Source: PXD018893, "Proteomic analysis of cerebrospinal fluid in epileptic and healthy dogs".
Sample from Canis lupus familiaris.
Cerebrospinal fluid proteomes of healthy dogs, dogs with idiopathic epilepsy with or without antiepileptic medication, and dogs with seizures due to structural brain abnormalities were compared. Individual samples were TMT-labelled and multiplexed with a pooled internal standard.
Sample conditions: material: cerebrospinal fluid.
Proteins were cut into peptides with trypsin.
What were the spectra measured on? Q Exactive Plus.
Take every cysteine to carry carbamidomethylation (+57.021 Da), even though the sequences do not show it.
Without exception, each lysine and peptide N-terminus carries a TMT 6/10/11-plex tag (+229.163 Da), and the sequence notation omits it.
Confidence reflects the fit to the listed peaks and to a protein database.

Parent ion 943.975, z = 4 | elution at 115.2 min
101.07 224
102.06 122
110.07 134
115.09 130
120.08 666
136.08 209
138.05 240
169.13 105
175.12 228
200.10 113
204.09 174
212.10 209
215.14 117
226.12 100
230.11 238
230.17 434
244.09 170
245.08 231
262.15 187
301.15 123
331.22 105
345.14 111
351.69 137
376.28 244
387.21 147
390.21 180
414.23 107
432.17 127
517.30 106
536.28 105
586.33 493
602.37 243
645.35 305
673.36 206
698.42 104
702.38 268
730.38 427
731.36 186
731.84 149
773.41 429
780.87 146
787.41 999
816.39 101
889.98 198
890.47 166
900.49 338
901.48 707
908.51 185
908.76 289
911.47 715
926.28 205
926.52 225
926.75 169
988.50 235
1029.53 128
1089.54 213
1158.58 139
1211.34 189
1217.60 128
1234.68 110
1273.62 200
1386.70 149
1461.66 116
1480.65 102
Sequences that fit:
- TWQGAQSTQDEVAASAILTAQLDEELGGSPVQSR (prob. 0.99)
Modifications: only the fixed ones; Elemental formula: C157[13C]4H259N44[15N]O59; Cleavages seen: 20 of 33; Source protein: Gelsolin (GSN, A0A8I3P0N3); Location: 581-614; Neutral mass: 3771.871 Da; Specificity: one end was not made by the enzyme; Residues the ladder does not order: D10-Q21, L22-D23, P30-V31
Peak identities:
immonium Q: 101.07
immonium E: 102.06
y1: 175.12
int(AQ): 200.10
int(TQ-H2O): 212.10
int(LT): 215.14
int(TQ): 230.11
tag ion: 230.17
int(QD): 244.09
int(DE): 245.08
y2: 262.15
int(TAQ): 301.15
b1: 331.22
int(TQD): 345.14
y3: 390.21
int(LTAQ): 414.23
int(STQD): 432.17
b2: 517.30
y5: 586.33
b3: 645.35
y6: 673.36
b4: 702.38
y7: 730.38
b5: 773.41
y8: 787.41
y9: 900.49
b6: 901.48
b7: 988.50
y10: 1029.53
b8: 1089.54
y11: 1158.58
b9: 1217.60
y13: 1386.70